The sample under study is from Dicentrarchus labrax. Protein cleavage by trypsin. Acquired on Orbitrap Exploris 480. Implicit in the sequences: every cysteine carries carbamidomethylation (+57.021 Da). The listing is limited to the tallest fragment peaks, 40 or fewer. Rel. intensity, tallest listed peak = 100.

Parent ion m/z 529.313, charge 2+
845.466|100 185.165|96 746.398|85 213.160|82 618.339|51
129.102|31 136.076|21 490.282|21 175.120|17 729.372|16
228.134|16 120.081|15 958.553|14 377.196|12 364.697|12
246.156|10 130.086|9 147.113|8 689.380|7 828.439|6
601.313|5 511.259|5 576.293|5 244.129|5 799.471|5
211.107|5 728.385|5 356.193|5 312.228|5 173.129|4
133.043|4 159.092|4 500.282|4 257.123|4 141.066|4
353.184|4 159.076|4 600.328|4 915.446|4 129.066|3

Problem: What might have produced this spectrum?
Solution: VLVQQLMAR
Posterior probability: 0.99

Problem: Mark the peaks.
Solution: [(845.466, "y7"), (185.165, "a2"), (746.398, "y6"), (213.160, "b2"), (618.339, "y5"), (490.282, "y4"), (175.120, "y1"), (729.372, "y6-NH3"), (228.134, "internal VQ"), (958.553, "y8"), (377.196, "y3"), (246.156, "y2"), (828.439, "y7-NH3"), (601.313, "y5-NH3"), (356.193, "internal VQQ"), (312.228, "b3"), (257.123, "internal QQ")]

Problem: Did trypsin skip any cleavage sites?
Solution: There are none.